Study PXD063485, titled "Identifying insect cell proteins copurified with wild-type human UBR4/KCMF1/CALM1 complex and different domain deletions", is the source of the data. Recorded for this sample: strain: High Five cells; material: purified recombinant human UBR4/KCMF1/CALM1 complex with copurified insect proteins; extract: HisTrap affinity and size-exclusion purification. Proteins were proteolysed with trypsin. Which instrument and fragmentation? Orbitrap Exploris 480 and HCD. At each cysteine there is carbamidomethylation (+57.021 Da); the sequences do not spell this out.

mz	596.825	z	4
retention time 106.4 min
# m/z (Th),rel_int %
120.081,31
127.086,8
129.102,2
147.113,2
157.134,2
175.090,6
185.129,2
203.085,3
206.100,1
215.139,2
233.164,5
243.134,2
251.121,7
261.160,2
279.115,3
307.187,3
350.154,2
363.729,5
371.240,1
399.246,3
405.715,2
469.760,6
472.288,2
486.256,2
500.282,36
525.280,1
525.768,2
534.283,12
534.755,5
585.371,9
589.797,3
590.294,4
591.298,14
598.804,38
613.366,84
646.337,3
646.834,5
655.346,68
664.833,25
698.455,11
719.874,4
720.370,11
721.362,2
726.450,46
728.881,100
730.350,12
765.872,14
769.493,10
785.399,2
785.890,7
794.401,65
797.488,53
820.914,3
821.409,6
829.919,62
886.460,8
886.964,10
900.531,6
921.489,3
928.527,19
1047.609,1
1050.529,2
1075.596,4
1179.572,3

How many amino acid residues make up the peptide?
20 residues.

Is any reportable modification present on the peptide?
Negative.

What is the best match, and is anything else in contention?
RLTELLAMFLEESGARRTYK
How sure: very strong, 99%

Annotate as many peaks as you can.
  728.88 y12 2+
  613.37 b5
  655.35 y11 2+
  794.40 y13 2+
  829.92 y14 2+
  797.49 b7
  726.45 b6
  598.80 y10 2+
  500.28 b4
  120.08 immonium F
  928.53 b8
  534.28 y9 2+
  698.46 a6
  720.37 y12-NH3 2+
  886.96 y15 2+ isotope
  769.49 a7
  585.37 a5
  886.46 y15 2+
  127.09 b2-NH3 2+
  251.12 internal MF-CO
  785.89 y13-NH3 2+
  175.09 internal AM-CO
  821.41 y14-NH3 2+
  900.53 a8
  469.76 y8 2+
  363.73 b6 2+
  646.83 y11-NH3 2+
  233.16 internal FL-CO
  590.29 y10-NH3 2+
  719.87 y12-H2O 2+
  1075.60 b9
  399.25 b7 2+
  203.09 internal AM
  279.12 internal MF
  820.91 y14-H2O 2+
  921.49 y8-NH3
  1179.57 y10-NH3
  307.19 b5 2+
  646.34 y11-H2O 2+
  589.80 y10-H2O 2+
  785.40 y13-H2O 2+
  129.10 y1-H2O
  261.16 internal FL
  157.13 internal LA-CO
  486.26 y12 3+
  472.29 a4
  185.13 internal LA
  1050.53 y9-NH3
  147.11 y1
  350.15 internal AMF
  525.77 y9-NH3 2+
  243.13 internal EL
  215.14 internal LT
  525.28 y9-H2O 2+
  371.24 b3

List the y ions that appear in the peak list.
y1, y8, y9, y10, y11, y12, y13, y14 and y15.